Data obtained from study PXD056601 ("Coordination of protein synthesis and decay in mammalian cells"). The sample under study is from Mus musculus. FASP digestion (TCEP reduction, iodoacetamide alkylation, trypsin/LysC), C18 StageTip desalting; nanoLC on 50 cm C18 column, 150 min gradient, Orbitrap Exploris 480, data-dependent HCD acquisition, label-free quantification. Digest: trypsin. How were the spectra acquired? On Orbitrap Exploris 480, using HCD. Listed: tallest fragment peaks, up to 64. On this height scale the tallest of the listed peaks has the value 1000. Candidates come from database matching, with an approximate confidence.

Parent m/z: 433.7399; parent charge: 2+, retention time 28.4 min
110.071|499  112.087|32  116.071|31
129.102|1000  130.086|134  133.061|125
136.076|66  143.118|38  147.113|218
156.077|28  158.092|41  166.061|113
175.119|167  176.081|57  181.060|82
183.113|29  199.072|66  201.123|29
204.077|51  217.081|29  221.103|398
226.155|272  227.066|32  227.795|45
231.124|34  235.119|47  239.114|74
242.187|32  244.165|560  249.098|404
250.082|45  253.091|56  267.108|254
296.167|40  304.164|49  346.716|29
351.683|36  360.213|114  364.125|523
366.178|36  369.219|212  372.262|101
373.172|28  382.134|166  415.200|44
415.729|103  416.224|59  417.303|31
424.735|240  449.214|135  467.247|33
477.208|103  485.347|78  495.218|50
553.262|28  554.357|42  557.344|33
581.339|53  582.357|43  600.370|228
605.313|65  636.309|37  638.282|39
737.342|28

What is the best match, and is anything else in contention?
EHDLKPK, probability 99%

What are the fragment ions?
y1 147.113
y2 244.165
y3 372.262
y4 485.347
y5 600.370
y6++ 369.219
b2 267.108
b3 382.134
b4 495.218
y1-H2O 129.102
y1-NH3 130.086
y2-H2O 226.155
y5-H2O 582.357
y6-H2O++ 360.213
b2-H2O 249.098
b3-H2O 364.125
b4-H2O 477.208
b6-H2O++ 351.683
a2 239.114
precursor-H2O++ 424.735
int(LK) 242.187
int(HD) 253.091
int(HDL) 366.178
imm. H 110.071

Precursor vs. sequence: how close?
m/z calculated: 433.7402. Resulting error: -0.6 ppm.